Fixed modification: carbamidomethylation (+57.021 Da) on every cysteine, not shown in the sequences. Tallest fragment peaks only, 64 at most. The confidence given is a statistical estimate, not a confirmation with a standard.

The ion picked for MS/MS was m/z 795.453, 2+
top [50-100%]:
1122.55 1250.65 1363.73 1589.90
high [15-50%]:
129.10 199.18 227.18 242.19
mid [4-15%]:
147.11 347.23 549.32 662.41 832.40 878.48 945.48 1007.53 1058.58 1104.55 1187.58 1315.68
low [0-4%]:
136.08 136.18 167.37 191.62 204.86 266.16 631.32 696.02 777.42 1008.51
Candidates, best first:
- LILKDETDLTTSLK, probability 0.99
Mods: none | Explained intensity: 88% | Bond coverage: 9 of 13 | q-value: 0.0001 | Protein match: Anamorsin homolog (LOC113501202, A0A7E5WCE2) | Organism: Trichoplusia ni | Observed mass: 1588.891 Da | Order not shown by the fragments: T7-D8, S12-L13
Fragment ions:
- 129.10: y1-H2O
- 147.11: y1
- 199.18: a2
- 227.18: b2
- 242.19: y2-H2O
- 347.23: y3
- 549.32: y5
- 662.41: y6
- 878.48: y8
- 1007.53: y9
- 1104.55: y10-H2O
- 1122.55: y10
- 1250.65: y11
- 1363.73: y12
- 1589.90: p

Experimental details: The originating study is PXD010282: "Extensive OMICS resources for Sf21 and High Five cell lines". The study's record names Spodoptera frugiperda and Trichoplusia ni. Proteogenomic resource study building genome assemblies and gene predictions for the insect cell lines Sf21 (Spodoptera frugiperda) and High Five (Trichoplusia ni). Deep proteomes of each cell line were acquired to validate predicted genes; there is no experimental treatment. Sample details: strain: High Five; material: cells; extract: tryptic peptides, high pH reversed-phase prefractionated; method: MaxQuant Andromeda peak list, HCD FTMS. Digestion enzyme: trypsin. Charge deconvolution was applied to those fragments whose charge was readable.